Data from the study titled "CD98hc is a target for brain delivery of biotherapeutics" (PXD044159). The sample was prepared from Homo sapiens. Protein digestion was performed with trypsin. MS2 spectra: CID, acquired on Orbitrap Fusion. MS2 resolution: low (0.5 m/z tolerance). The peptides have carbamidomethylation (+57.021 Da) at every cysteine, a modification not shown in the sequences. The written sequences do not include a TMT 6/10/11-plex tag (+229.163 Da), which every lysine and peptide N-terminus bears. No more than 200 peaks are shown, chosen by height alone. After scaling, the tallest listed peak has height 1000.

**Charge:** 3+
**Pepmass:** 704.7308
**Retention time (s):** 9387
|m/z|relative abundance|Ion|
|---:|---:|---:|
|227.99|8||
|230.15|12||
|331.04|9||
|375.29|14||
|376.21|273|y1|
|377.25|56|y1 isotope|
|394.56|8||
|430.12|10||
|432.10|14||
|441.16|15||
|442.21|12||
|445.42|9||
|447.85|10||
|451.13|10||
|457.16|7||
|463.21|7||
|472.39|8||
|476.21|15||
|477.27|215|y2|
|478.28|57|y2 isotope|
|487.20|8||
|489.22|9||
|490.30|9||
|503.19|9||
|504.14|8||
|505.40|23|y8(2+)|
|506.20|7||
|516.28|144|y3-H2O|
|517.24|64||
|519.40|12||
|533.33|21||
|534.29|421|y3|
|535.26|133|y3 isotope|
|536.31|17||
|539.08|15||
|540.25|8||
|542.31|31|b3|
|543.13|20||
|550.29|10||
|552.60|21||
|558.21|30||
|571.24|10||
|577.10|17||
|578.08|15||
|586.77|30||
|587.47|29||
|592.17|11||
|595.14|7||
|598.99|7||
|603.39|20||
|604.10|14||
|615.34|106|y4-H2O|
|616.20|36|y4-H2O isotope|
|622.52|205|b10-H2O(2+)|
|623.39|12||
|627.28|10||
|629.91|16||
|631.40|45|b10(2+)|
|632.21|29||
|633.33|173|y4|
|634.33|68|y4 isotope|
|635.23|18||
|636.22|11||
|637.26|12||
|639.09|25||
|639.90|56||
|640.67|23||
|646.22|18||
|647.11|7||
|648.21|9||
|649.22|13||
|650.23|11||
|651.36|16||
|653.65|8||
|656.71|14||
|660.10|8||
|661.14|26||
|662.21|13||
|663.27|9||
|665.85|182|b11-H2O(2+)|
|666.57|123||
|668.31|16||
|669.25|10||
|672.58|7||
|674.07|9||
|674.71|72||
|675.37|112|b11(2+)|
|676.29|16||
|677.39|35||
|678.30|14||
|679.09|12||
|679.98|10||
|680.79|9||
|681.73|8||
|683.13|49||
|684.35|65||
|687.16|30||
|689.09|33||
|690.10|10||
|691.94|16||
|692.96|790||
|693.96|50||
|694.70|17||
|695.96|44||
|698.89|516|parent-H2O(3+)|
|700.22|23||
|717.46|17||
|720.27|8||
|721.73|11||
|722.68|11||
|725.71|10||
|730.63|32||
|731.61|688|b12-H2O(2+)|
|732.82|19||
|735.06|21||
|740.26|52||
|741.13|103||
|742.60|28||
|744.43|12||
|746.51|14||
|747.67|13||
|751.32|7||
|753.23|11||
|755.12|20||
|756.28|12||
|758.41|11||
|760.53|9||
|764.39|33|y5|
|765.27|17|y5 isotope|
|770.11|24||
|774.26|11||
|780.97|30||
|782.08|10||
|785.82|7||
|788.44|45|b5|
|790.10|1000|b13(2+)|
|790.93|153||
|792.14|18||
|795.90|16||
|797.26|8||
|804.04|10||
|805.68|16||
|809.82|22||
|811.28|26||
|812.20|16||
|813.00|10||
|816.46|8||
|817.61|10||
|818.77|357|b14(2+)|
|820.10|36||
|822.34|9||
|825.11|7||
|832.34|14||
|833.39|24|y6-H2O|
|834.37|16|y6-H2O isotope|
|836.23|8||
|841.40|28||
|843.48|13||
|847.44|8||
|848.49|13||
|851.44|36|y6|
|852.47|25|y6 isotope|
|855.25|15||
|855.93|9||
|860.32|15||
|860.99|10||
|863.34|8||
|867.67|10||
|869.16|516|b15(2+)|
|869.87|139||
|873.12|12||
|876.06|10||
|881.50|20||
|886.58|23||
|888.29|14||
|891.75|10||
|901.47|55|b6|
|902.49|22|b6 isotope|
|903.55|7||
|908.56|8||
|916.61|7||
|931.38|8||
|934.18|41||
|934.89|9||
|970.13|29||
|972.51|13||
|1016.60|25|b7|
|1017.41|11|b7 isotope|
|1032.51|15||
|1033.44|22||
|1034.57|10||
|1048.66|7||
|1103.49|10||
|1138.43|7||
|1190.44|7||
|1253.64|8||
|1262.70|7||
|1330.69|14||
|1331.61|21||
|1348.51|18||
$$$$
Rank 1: NVVFVLDSSASMVGTK
Estimated confidence: 0.99
Other possibilities: nothing close
Intensity explained: 59% | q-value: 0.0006 | Neutral mass: 2111.171 Da | Order taken from the database: N1-V3, F4-V5, S9-A10